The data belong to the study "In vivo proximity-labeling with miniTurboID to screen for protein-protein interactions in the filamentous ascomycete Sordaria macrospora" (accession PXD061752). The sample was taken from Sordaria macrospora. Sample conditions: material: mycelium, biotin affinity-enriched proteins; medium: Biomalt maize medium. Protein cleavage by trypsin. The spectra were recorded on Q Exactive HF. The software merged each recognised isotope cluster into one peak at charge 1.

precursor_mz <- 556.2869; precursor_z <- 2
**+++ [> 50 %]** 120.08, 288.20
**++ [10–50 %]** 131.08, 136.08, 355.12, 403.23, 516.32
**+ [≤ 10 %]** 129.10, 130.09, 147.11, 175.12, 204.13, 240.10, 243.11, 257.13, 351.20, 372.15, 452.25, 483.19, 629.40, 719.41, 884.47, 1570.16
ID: (-17.03)-QDQQIIDLR [0.90]
Molecular formula: C47H78N14O17
Matched intensity: 44%
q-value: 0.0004
Precursor neutral mass: 1110.559 Da
Stretches of unproven order: Q1-Q3
Identified fragments:
mz,ion
175.12,y1
257.13,int. QQ
288.20,y2
355.12,b3
372.15,int. DQQ
403.23,y3
483.19,b4
516.32,y4
629.40,y5